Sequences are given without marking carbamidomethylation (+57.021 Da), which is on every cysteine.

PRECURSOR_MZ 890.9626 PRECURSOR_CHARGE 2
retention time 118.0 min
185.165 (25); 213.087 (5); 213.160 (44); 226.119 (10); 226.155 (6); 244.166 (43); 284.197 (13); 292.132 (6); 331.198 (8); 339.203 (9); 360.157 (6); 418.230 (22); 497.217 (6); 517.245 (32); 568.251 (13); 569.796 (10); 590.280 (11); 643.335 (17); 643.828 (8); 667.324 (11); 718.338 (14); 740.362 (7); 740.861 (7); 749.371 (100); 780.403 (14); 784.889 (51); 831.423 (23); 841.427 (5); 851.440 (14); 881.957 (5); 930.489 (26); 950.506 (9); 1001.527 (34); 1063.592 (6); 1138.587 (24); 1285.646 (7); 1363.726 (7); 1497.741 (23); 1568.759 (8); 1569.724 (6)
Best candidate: VLAPDFHAVIQGDSSPK - very high
Theoretical neutral mass: 1779.9155 Da
Error: -2.8 ppm
Bond coverage: 13 of 16
Protein's organism: Gallus gallus
Measured neutral mass: 1779.911 Da
Residues the ladder does not order: P4-D5, G12-D13, P16-K17
Labelled peaks:
* 244.166 = y2
* 331.198 = y3
* 418.230 = y4
* 590.280 = y6
* 718.338 = y7
* 831.423 = y8
* 930.489 = y9
* 1001.527 = y10
* 1138.587 = y11
* 569.796 = y11(2+)
* 1285.646 = y12
* 1497.741 = y14
* 749.371 = y14(2+)
* 1568.759 = y15
* 784.889 = y15(2+)
* 841.427 = y16(2+)
* 213.160 = b2
* 284.197 = b3
* 780.403 = b7
* 851.440 = b8
* 950.506 = b9
* 1063.592 = b10
* 226.155 = y2-H2O
* 740.362 = y14-H2O(2+)
* 740.861 = y14-NH3(2+)
* 185.165 = a2
* 881.957 = precursor-H2O(2+)
* 213.087 = int. PD
* 360.157 = int. PDF
* 497.217 = int. PDFH
* 568.251 = int. PDFHA
* 667.324 = int. PDFHAV

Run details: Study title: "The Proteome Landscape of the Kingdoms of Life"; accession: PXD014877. The sample: organism: Gallus gallus; fraction: high-pH fraction 7. The protease here was trypsin. Peptides were fragmented with HCD and the spectra were recorded on Q Exactive.